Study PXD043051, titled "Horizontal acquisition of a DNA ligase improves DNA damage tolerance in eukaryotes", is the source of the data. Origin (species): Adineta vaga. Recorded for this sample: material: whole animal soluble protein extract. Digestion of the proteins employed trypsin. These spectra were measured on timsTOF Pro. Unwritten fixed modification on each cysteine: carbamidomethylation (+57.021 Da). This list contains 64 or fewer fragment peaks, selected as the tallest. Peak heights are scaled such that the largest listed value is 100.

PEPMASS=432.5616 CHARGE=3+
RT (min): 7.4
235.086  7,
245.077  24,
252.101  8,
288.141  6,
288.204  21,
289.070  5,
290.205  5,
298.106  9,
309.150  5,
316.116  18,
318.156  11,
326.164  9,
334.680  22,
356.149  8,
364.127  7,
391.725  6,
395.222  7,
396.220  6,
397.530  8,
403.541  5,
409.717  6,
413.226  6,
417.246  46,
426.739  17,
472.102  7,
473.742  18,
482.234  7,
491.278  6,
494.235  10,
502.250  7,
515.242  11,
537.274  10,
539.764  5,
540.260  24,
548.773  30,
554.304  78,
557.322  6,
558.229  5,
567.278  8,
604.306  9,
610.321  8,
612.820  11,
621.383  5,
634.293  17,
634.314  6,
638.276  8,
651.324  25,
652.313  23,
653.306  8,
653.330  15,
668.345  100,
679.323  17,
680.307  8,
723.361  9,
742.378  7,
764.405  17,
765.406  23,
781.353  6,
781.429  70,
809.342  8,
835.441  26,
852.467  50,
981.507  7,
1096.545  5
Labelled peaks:
int DE	245.077
y2	288.204
int DEA-H2O	298.106
int DEA	316.116
y5-NH3++	326.164
y5++	334.680
y3	417.246
y7++	426.739
int LNHE	494.235
b5	515.242
y4-NH3	537.274
y9-H2O++	539.764
y9-NH3++	540.260
y9++	548.773
y4	554.304
y10-NH3++	604.306
b6-H2O	610.321
y10++	612.820
y5-NH3	651.324
y5	668.345
b7	742.378
y6-NH3	764.405
y6	781.429
y7-NH3	835.441
y7	852.467
y8	981.507
y9	1096.545
Best candidate: AKDEALNHEIR (near certain, 99%)
Mods: none | Elemental formula: C54H90N18O19 | Theoretical neutral mass: 1294.6630 Da | Error: +0.0 ppm | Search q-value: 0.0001